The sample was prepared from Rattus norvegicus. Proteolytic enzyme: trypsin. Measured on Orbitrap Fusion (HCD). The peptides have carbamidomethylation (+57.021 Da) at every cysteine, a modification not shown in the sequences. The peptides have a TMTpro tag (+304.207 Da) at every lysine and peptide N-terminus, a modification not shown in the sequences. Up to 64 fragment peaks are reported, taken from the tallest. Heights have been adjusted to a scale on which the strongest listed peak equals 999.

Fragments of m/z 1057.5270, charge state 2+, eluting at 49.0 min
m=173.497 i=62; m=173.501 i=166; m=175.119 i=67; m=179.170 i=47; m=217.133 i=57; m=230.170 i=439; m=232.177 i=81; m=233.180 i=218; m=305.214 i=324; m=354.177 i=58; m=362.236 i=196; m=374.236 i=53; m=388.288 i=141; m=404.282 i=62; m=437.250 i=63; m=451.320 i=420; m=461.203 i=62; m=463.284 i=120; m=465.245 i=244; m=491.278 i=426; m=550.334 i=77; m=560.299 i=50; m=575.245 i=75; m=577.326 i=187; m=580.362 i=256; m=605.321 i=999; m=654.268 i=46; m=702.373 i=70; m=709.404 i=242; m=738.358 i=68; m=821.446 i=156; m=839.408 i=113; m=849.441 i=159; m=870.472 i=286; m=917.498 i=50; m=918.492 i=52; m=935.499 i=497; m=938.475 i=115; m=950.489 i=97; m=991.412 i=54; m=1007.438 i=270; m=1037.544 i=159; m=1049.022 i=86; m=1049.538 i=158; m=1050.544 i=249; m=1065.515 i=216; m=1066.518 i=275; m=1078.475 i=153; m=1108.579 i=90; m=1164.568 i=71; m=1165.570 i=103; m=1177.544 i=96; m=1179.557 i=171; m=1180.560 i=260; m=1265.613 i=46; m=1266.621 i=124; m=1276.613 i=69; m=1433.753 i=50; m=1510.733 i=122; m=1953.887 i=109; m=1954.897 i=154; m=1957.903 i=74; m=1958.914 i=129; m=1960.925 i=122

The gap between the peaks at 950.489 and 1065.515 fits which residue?
Peak-to-peak difference 115.026; matches aspartate (D), residue mass 115.027.

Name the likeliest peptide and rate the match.
* GENPFTDNPEEEK | 0.99

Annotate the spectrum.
[(451.320, "y1+"), (580.362, "y2+"), (709.404, "y3+"), (935.499, "y5+"), (1049.538, "y6+"), (1164.568, "y7+"), (1265.613, "y8+"), (362.236, "b1+"), (491.278, "b2+"), (605.321, "b3+"), (702.373, "b4+"), (849.441, "b5+"), (950.489, "b6+"), (1065.515, "b7+"), (1179.557, "b8+"), (1276.613, "b9+"), (917.498, "y5-H2O+"), (463.284, "a2+"), (577.326, "a3+"), (821.446, "a5+"), (1049.022, "precursor-NH3++"), (461.203, "int PFTD"), (575.245, "int PFTDN"), (305.214, "intact tag"), (1066.518, "b7+ 13C")]